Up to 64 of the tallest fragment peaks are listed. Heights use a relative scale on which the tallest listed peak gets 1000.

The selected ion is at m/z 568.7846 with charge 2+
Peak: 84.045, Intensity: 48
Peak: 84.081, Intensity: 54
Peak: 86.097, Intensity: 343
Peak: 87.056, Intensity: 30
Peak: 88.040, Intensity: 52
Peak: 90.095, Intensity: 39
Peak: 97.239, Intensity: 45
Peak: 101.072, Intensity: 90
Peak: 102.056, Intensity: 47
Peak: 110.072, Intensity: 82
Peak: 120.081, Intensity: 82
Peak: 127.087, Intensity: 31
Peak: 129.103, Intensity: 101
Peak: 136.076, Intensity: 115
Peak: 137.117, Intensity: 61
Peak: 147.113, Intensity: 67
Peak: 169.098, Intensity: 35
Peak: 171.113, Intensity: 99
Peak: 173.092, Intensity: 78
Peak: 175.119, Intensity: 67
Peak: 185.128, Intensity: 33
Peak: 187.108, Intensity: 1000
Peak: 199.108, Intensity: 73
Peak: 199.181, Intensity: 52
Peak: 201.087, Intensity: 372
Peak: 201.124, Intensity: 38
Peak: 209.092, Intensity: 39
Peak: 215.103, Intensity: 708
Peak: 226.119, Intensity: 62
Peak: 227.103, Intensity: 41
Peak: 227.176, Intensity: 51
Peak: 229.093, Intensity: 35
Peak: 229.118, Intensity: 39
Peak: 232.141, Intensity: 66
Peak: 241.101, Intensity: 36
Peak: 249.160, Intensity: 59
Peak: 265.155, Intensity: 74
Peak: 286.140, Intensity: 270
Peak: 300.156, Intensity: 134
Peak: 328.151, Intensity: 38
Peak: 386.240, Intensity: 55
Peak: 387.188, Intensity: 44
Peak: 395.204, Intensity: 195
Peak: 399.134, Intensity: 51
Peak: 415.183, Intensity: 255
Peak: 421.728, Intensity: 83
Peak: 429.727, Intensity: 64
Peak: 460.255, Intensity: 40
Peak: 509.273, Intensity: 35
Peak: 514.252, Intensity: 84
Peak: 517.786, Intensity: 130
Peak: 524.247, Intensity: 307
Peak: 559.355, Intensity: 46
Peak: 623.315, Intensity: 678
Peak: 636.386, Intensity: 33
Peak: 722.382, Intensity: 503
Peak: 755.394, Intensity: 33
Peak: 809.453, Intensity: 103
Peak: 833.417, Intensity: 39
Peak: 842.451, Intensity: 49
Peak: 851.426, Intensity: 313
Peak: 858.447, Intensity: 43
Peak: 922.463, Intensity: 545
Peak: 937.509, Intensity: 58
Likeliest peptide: DVAEVVEYGR
ID confidence: secure
Other contenders: none in contention
Precursor mass error: +3.2 ppm | Cleavages seen: 8 of 9 | Protein match: beta-N-acetylhexosaminidase (Hexo1, Q0E8H9) | Residues: 284-293 | Taxon: Drosophila melanogaster | Observed mass: 1135.555 Da
Fragment annotation: 187.108 -> a2 | 215.103 -> b2 | 623.315 -> y5 | 922.463 -> y8 | 722.382 -> y6 | 201.087 -> internal AE | 851.426 -> y7 | 524.247 -> y4 | 286.140 -> b3 | 415.183 -> b4 | 395.204 -> y3 | 300.156 -> internal VAE | 136.076 -> Imm-Y | 171.113 -> internal VA | 514.252 -> b5 | 173.092 -> internal AE-CO | 175.119 -> y1 | 232.141 -> y2 | 88.040 -> a1 | 84.045 -> Imm-E-H2O | 102.056 -> Imm-E | 387.188 -> a4 | 229.118 -> internal EV | 833.417 -> y7-H2O | 201.124 -> internal EV-CO

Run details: Sample origin: Drosophila melanogaster. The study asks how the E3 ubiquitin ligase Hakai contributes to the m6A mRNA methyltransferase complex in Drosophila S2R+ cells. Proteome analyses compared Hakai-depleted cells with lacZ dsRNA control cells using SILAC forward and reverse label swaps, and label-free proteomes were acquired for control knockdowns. The sample: strain: S2R+; material: cells; silac mix: Hakai knockdown (heavy) vs lacZ control knockdown (light), forward. The digesting enzyme was trypsin. The instrument in this experiment was Q Exactive Plus; ions were fragmented by HCD.